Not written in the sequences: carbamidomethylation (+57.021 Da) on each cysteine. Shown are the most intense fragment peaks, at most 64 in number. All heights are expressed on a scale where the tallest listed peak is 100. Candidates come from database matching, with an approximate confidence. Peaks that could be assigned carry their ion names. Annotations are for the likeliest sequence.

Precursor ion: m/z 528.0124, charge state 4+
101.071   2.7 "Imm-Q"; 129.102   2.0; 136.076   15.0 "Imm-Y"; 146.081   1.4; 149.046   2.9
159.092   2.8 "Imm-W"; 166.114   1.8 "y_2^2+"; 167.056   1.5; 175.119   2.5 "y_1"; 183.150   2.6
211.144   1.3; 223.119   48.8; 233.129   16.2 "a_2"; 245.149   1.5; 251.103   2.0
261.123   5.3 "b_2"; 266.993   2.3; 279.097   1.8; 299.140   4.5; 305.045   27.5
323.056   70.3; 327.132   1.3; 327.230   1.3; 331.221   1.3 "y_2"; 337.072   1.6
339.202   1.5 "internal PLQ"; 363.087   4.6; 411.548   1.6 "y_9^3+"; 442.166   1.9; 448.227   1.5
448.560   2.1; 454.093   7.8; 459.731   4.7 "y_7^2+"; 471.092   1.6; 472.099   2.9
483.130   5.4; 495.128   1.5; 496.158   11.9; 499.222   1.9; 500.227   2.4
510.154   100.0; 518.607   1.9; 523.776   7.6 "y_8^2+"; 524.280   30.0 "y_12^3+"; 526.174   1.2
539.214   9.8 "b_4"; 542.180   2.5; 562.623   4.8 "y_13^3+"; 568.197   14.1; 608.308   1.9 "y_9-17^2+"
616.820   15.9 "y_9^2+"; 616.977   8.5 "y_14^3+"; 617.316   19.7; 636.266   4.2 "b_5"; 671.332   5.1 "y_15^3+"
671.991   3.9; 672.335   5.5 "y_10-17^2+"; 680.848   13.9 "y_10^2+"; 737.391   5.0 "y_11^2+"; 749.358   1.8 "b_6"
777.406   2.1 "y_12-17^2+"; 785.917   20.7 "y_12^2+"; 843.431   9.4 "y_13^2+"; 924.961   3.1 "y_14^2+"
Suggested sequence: PYYDPLQWKSSHFERR
Probability: 0.99
Formula: C98H137N27O26
Theoretical neutral mass: 2108.0228 Da
Precursor mass error: -1.1 ppm
Intensity explained: 36%
Protein: Secretogranin-1 (CHGB, P05060)
Position in protein: 524-539
Organism: Homo sapiens
Residues the ladder does not order: S10-E14

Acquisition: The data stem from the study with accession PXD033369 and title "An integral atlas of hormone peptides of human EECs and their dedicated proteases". In terms of species, the sample is from Homo sapiens. Sample details: genotype: CPE knockout. The peptides were not produced by a protease digestion step. Spectrometer: Orbitrap Exploris 480.